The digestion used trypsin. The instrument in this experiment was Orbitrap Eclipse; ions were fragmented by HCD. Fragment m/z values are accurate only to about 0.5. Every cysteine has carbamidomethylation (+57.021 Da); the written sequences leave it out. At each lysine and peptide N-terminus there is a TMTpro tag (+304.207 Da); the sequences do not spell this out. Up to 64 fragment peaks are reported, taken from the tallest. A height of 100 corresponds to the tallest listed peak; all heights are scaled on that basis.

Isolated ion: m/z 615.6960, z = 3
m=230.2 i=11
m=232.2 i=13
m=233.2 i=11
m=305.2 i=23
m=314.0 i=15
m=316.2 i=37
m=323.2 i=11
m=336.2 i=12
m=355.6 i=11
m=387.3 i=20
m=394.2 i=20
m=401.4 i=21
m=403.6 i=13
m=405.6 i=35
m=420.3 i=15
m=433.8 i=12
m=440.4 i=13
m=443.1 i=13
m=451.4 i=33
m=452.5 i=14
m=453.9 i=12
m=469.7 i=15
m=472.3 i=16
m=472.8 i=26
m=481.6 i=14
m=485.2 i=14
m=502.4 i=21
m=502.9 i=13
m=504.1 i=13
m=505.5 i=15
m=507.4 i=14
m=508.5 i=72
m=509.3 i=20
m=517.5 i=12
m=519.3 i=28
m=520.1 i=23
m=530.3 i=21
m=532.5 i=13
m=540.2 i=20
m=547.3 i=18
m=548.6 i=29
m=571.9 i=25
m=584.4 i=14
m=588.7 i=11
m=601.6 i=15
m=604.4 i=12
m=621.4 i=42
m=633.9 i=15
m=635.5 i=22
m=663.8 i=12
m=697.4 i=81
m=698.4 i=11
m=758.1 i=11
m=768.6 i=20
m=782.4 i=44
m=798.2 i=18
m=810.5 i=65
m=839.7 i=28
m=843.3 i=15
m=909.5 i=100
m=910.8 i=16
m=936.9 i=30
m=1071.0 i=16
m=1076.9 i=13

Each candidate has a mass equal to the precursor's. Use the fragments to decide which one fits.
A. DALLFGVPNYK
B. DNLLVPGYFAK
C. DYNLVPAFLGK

Answer: C (DYNLVPAFLGK). Count of matched b and y ions: 4 for A, 2 for B and 10 for C.

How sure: confident, 99%
Labelled peaks: b1 or y5^2+ = 420.3, y1 = 451.4, b6^2+ = 504.1, y2 = 508.5, y3 = 621.4, b3 = 697.4, b3 M+1 = 698.4, y4 = 768.6, b4 = 810.5, y5 = 839.7, b5 = 909.5, y6 = 936.9